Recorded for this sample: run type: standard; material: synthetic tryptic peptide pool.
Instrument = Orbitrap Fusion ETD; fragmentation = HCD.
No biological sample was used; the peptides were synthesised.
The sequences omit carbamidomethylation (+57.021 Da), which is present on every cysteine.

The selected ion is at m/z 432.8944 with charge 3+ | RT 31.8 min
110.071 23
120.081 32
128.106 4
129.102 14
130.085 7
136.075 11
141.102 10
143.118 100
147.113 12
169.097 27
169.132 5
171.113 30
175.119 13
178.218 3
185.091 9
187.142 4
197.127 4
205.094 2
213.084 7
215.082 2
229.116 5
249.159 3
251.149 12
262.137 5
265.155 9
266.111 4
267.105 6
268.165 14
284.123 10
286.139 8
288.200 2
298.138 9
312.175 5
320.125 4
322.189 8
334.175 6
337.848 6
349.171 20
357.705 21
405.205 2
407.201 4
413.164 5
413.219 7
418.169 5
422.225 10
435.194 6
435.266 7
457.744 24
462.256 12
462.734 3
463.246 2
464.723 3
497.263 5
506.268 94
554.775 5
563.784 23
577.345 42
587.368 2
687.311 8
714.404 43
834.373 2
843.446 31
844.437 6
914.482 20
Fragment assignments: y1 +R at 175.12, y2 +L at 288.20, y3 +F at 435.27, y5 +AA at 577.35, y6 +H at 714.40, y6²⁺ at 357.71, y7 +E at 843.45, y7²⁺ at 422.23, y8 +A at 914.48, y8²⁺ at 457.74, y9²⁺ +P at 506.27, y9³⁺ at 337.85, y10²⁺ +D at 563.78, b2 +GL at 171.11, b3 +D at 286.14, y7-H2O²⁺ at 413.22, y9-H2O²⁺ at 497.26, y10-H2O²⁺ at 554.78, a2 at 143.12, int PA-CO at 141.10, int PA at 169.10, int DP-CO at 185.09, int DP at 213.08, int LD at 229.12, int EH at 267.11, int DPA at 284.12, int PAE at 298.14, int DPAE at 413.16, int PAEH at 435.19, H immonium at 110.07, F immonium at 120.08, y7 isotope at 844.44
Possible peptides:
1. GLDPAEHAAFLR, very strong, 99%
Molecular formula: C58H89N17O17; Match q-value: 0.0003; Neutral mass: 1295.661 Da